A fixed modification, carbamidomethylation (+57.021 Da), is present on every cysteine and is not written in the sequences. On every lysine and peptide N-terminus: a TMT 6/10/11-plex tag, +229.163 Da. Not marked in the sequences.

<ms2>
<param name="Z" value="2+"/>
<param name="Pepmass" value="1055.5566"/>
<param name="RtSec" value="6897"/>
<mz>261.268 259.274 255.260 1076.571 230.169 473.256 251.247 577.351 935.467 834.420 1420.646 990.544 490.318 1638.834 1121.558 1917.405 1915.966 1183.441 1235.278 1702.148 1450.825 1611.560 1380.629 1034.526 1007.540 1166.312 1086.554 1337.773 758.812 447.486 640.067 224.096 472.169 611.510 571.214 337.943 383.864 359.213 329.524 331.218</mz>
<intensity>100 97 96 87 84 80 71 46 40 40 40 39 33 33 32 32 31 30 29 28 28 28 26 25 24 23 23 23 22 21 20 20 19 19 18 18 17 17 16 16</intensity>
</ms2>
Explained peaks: 490.318 = y2, 577.351 = y3, 1076.571 = y8, 359.213 = b1, 473.256 = b2, 834.420 = b5, 935.467 = b6, 1034.526 = b7, 1121.558 = b8, 331.218 = a1, 230.169 = whole tag
Leading candidate: ENPYTTVSPSDISNK
Confidence: confident, 99%
Other possibilities: n/a
PTMs: only the fixed ones; Molecular formula: C86[13C]8H150N20[15N]2O32; Error: -0.4 ppm; Intensity explained: 34%; Bond coverage: 8 of 14; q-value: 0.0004; From protein: Actinin alpha (MGAL_10B074205, A0A8B6H3U1); Residues: 398-412; Organism: Mytilus galloprovincialis; Measured neutral mass: 2109.099 Da; Order taken from the database: P3-T5, P9-I12, N14-K15

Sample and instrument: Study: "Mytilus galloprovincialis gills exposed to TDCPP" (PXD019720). The sample analysed here came from Mytilus galloprovincialis. Recorded for this sample: run type: fraction series; material: gills; mixed conditions: control, solvent control (acetone) and TDCPP 10 µg/L at 7 and 28 days; extract: high pH reversed-phase peptide fraction; fraction: fraction 3. The proteins underwent trypsin digestion. Analysis was carried out on LTQ Orbitrap Elite.